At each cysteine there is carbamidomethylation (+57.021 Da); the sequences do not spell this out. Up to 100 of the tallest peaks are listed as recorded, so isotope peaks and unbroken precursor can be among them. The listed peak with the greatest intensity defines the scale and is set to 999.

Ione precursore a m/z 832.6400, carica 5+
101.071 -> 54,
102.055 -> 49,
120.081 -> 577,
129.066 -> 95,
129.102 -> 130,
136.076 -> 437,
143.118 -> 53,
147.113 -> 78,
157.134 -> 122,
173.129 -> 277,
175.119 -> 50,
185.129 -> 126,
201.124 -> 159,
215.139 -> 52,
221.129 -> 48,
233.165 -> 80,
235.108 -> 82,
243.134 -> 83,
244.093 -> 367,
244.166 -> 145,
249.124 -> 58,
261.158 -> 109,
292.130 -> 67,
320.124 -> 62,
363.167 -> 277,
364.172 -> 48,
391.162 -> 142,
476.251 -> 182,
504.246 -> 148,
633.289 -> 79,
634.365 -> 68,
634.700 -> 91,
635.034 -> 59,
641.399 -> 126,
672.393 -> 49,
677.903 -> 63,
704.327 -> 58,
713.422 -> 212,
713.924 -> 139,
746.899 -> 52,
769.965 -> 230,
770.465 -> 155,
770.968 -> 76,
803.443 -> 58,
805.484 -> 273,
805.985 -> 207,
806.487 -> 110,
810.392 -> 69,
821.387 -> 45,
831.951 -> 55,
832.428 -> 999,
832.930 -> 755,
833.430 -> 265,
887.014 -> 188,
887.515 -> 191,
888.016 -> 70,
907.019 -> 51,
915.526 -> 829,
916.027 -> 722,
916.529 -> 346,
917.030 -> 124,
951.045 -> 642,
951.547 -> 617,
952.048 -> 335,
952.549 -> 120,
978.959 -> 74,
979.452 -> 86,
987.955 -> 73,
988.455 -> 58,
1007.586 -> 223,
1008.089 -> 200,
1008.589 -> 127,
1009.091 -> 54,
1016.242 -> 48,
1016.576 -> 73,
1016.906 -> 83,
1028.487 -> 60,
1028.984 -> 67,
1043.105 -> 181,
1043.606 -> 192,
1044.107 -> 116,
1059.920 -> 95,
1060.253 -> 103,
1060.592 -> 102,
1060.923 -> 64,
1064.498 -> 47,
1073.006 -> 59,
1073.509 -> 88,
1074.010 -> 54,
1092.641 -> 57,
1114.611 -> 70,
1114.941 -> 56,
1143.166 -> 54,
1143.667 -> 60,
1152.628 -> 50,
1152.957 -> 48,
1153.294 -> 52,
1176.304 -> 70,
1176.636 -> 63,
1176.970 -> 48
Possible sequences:
* AGDFLEANYMNLQRSYTVAIAGYALAQMGRLKGPLLNK at M+1	probable
PTMs: none; Explained intensity: 80%; Cleavages seen: 23 of 37; Protein: Complement C3 (C3, P01024); Residues: 1172-1209; Taxon: Homo sapiens; Measured neutral mass: 4158.164 Da (M+1 peak); Residues the ladder does not order: A1-G2, N8-Y9, N11-Y16, Q27-K32, G33-P34
Explained peaks: 101.07 -> a2 | 102.06 -> immonium E | 120.08 -> immonium F | 129.07 -> b2 | 129.10 -> y1-H2O | 136.08 -> immonium Y | 147.11 -> y1 | 157.13 -> internal AI-CO | 173.13 -> internal TV-CO | 185.13 -> internal AI | 201.12 -> internal TV | 215.14 -> internal LE-CO | 235.11 -> internal YA | 243.13 -> internal LE | 244.09 -> b3 | 244.17 -> y4++ | 261.16 -> y2 | 292.13 -> internal AGY | 320.12 -> internal GDF | 363.17 -> a4 | 364.17 -> a4 iso1 | 391.16 -> b4 | 476.25 -> a5 | 504.25 -> b5 | 633.29 -> b6 | 634.37 -> y18+++ | 634.70 -> y18+++ iso1 | 635.03 -> y18+++ iso2 | 641.40 -> y6 | 677.90 -> y12++ | 704.33 -> b7 | 713.42 -> y13++ | 713.92 -> y13++ iso1 | 769.97 -> y14++ | 770.47 -> y14++ iso1 | 770.97 -> y14++ iso2 | 805.48 -> y15++ | 805.99 -> y15++ iso1 | 806.49 -> y15++ iso2 | 887.01 -> y16++ | 887.52 -> y16++ iso1 | 888.02 -> y16++ iso2 | 907.02 -> y17-NH3++ | 915.53 -> y17++ | 916.03 -> y17++ iso1 | 916.53 -> y17++ iso2 | 917.03 -> y17++ iso3 | 951.05 -> y18++ | 951.55 -> y18++ iso1 | 952.05 -> y18++ iso2 | 952.55 -> y18++ iso3 | 978.96 -> b17-H2O++ | 979.45 -> b17-H2O++ iso1 | 987.96 -> b17++ | 988.46 -> b17++ iso1 | 1007.59 -> y19++ | 1008.09 -> y19++ iso1 | 1008.59 -> y19++ iso2 | 1009.09 -> y19++ iso3 | 1016.24 -> y28+++ | 1016.58 -> y28+++ iso1 | 1016.91 -> y28+++ iso2 | 1028.49 -> b18-H2O++ | 1028.98 -> b18-H2O++ iso1 | 1043.11 -> y20++ | 1043.61 -> y20++ iso1 | 1044.11 -> y20++ iso2 | 1059.92 -> y29+++ | 1060.25 -> y29+++ iso1 | 1060.59 -> y29+++ iso2 | 1060.92 -> y29+++ iso3 | 1064.50 -> b19-NH3++ | 1073.01 -> b19++ | 1073.51 -> b19++ iso1 | 1074.01 -> b19++ iso2 | 1092.64 -> y21++ | 1143.17 -> y22++ | 1143.67 -> y22++ iso1

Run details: The sample under study is from Homo sapiens. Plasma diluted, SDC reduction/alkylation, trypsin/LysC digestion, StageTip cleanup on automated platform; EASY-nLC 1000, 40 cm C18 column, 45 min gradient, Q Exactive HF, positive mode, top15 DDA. Sample conditions: material: blood plasma; clinical group: obesity; extract: undepleted plasma digest. Digest: trypsin. The method of fragmentation was HCD.